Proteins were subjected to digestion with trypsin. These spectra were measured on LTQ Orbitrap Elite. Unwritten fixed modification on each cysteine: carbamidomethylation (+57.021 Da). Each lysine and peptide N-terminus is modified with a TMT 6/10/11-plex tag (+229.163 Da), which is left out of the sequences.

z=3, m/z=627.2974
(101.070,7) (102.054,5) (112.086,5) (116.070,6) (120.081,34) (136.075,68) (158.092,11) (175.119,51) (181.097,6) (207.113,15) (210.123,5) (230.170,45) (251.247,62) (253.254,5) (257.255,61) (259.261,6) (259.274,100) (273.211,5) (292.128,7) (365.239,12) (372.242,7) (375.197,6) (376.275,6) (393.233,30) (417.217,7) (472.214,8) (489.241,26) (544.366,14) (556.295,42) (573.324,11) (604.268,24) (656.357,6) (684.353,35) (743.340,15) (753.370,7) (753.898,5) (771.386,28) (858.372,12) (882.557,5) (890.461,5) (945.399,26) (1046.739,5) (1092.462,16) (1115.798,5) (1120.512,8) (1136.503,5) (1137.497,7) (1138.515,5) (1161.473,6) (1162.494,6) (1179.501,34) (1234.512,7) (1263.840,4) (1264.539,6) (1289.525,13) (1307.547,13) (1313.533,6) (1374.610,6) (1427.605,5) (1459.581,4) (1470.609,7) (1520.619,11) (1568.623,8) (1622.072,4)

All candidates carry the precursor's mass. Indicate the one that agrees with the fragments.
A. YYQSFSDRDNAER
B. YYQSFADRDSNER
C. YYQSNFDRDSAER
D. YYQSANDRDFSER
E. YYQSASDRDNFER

Option A: YYQSFSDRDNAER. b and y ions matched: 9 for A, 5 for B, 6 for C, 5 for D and 5 for E.

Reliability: confident
Fragment assignments: 175.119 = y1 | 375.197 = y3 | 489.241 = y4 | 604.268 = y5 | 393.233 = b1 | 556.295 = b2 | 684.353 = b3 | 771.386 = b4 | 1120.512 = b7 | 158.092 = y1-17 | 472.214 = y4-17 | 743.340 = y6-17 | 858.372 = y7-17 | 945.399 = y8-17 | 1092.462 = y9-17 | 1179.501 = y10-17 | 1307.547 = y11-17 | 1470.609 = y12-17 | 753.370 = b4-18 | 1374.610 = b9-17 | 365.239 = a1 | 656.357 = a3 | 292.128 = internal YQ | 101.070 = Imm-Q | 102.054 = Imm-E | 112.086 = Imm-R-17 | 120.081 = Imm-F | 136.075 = Imm-Y | 230.170 = intact tag